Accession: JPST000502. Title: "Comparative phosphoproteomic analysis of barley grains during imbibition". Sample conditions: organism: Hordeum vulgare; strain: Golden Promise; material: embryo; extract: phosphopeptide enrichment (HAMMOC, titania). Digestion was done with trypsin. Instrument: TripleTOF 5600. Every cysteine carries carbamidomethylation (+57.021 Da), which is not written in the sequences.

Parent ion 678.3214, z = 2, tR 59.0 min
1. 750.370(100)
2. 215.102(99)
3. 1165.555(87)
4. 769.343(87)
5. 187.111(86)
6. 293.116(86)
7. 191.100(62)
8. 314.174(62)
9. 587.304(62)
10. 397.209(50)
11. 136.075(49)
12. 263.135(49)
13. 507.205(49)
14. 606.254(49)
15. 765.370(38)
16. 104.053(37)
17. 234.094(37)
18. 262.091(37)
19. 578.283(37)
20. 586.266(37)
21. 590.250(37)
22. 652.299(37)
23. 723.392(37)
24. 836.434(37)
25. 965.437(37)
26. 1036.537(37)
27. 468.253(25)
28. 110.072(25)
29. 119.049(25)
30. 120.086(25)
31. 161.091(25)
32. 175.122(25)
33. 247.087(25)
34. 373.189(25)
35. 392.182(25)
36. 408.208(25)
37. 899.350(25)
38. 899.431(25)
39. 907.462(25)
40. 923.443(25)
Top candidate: DVVYEYPVAETA, 90%
Mods: none | Monoisotopic mass: 1354.6293 Da | Explained intensity: 43% | Precursor neutral mass: 1354.628 Da | Stretches of unproven order: D1-V2, Y4-E5, P7-E10, T11-A12
Marked peaks: 136.075 imm Y, 187.111 a2, 191.100 y2, 215.102 b2, 314.174 b3, 392.182 VYE internal, 397.209 PVAE internal, 587.304 y6, 750.370 y7, 769.343 b6, 1165.555 b10